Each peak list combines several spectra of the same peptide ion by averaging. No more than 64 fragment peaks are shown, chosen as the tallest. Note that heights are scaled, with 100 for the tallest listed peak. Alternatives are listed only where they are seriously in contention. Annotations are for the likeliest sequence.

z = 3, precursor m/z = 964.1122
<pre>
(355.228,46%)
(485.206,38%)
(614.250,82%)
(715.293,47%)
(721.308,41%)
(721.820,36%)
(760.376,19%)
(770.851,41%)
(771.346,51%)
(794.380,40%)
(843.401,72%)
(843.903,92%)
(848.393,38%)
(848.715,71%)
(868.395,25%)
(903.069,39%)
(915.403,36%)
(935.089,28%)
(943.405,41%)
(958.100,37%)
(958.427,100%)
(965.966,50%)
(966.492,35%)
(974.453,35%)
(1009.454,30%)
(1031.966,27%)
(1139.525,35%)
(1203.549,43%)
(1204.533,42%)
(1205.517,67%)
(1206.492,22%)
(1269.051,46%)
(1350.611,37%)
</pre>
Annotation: y8 = 1009.454, y11 +GHF = 1350.611, y14++ +VHV = 843.401, y16++ +FD = 974.453, y17++ +D = 1031.966, y20++ +ETI = 1203.549, y21+++ +H = 848.393, y23+++ +PY = 935.089, b4 = 485.206, b5 +E = 614.250, b6 +T = 715.293, b8 +ID = 943.405, b10 +FD = 1205.517, b12++ +VH = 721.308, b13++ +V = 770.851, b20++ = 1204.533, y9-NH3 = 1139.525, a8 = 915.403, precursor-H2O+++ = 958.100, precursor-NH3+++ = 958.427, b12++ isotope = 721.820, b13++ isotope = 771.346, y14++ isotope = 843.903, y21+++ isotope = 848.715
Leading candidate: SPYHETIDFDVHVGHFSYFEQHAK
P(correct): 0.90
PTMs: none
Formula: C134H180N34O39
Matched intensity: 78%
Order not shown by the fragments: P2-Y3, F9-D10, V11-H12, G14-F16, S17-E20, Q21-K24

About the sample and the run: The sample was sourced from Zea mays. Ion dissociation was performed by CID.